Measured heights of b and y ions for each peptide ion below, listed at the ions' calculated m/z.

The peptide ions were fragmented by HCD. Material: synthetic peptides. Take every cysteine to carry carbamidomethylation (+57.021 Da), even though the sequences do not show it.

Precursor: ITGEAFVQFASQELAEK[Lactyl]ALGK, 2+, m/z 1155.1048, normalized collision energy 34
147.113	17	y1
204.134	68	y2
215.139	49	b2
272.160	20	b3
317.218	65	y3
388.255	90	y4
401.203	65	b4
472.240	50	b5
588.372	100	y5
619.309	41	b6
717.414	68	y6
718.377	18	b7
788.451	90	y7
846.436	18	b8
901.535	54	y8
993.504	9	b9
1030.578	47	y9
1064.541	7	b10
1098.563	59	y20(2+)
1158.636	24	y10
1245.668	92	y11
1316.706	99	y12
1408.674	3	b13
1463.774	90	y13
1591.833	64	y14
1690.901	37	y15
1721.838	2	b16
1837.969	15	y16
1909.007	6	y17

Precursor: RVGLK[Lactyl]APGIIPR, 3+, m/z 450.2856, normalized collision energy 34
157.103	6	b3(2+)
175.119	12	y1
256.177	1	b2
272.172	18	y2
313.198	3	b3
313.703	5	b5(2+)
326.711	28	y6(2+)
349.221	1	b6(2+)
362.229	1	y7(2+)
385.256	12	y3
426.282	17	b4
498.340	15	y4
555.361	62	y5
626.398	35	b5
652.414	100	y6
697.436	21	b6
723.451	11	y7
851.510	3	b8

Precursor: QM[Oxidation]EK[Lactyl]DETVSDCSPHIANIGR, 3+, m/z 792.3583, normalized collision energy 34
175.119	23	y1
232.140	19	y2
276.101	10	b2
345.224	9	y3
390.727	17	y7(2+)
405.144	17	b3
439.254	38	y8(2+)
459.267	24	y4
482.770	6	y9(2+)
530.305	83	y5
605.260	2	b4
643.389	44	y6
780.448	22	y7
877.500	100	y8
964.532	30	y9
1049.446	2	b8

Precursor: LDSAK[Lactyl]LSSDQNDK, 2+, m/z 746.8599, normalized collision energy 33
147.113	18	y1
229.118	29	b2
262.140	7	y2
316.150	10	b3
376.183	15	y3
387.187	6	b4
504.241	13	y4
553.770	8	y9(2+)
587.304	8	b5
619.268	12	y5
706.300	23	y6
793.332	100	y7
906.416	98	y8
1106.532	36	y9
1177.570	12	y10
1264.602	14	y11
1379.629	10	y12

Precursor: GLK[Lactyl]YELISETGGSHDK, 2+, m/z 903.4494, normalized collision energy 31
147.113	19	y1
171.113	6	b2
262.140	5	y2
371.229	72	b3
399.199	19	y3
543.252	19	y5
600.274	15	y6
663.335	14	b5
701.321	19	y7
704.354	7	b13(2+)
718.339	3	y13(2+)
776.419	16	b6
818.397	4	y14(2+)
830.364	24	y8
889.503	1	b7
917.396	100	y9
1030.480	44	y10
1143.564	32	y11
1263.647	2	b11
1272.607	30	y12
1320.668	1	b12
1407.700	2	b13
1435.670	26	y13

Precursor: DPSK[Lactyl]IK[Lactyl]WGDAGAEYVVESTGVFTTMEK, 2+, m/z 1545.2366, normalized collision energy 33
213.087	10	b2
300.119	8	b3
407.196	18	y3
500.235	88	b4
508.244	25	y4
609.291	32	y5
613.319	87	b5
756.360	61	y6
813.435	100	b6
855.428	14	y7
912.450	44	y8
999.515	40	b7
1013.497	37	y9
1056.536	16	b8
1100.529	54	y10
1229.572	39	y11
1242.600	12	b10
1328.640	39	y12
1427.709	18	y13
1590.772	14	y14
1847.873	13	y17
1918.910	9	y18

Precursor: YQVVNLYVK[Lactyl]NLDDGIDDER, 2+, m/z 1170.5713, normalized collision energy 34
175.119	100	y1
292.129	18	b2
304.162	66	y2
419.188	15	y3
534.215	22	y4
704.321	51	y6
819.348	27	y7
1047.459	19	y9
1161.502	18	y10
1361.618	37	y11
1460.686	23	y12
1623.750	34	y13

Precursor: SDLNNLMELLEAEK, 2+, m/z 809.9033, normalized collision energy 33
147.113	25	y1
203.066	22	b2
276.155	16	y2
316.150	20	b3
347.193	41	y3
430.193	8	b4
476.235	50	y4
538.289	2	y9(2+)
544.236	11	b5
589.319	35	y5
657.320	10	b6
702.403	32	y6
831.446	45	y7
962.486	100	y8
1075.570	31	y9
1189.613	18	y10
1303.656	15	y11
1416.740	2	y12

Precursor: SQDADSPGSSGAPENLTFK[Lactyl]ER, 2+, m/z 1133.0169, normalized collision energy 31
175.119	15	y1
216.098	17	b2
304.162	11	y2
331.125	28	b3
402.162	7	b4
504.278	25	y3
517.189	11	b5
604.221	16	b6
651.346	10	y4
701.274	2	b7
752.394	24	y5
758.295	5	b8
831.410	42	y15(2+)
845.327	7	b9
865.478	6	y6
874.926	12	y16(2+)
932.359	1	b10
979.521	3	y7
989.381	5	b11
1025.472	2	y19(2+)
1060.418	24	b12
1108.563	3	y8
1157.471	2	b13
1205.616	100	y9
1276.653	4	y10
1333.675	15	y11
1420.707	9	y12
1507.739	4	y13
1513.640	1	b16
1564.760	2	y14
1661.813	23	y15
1748.845	9	y16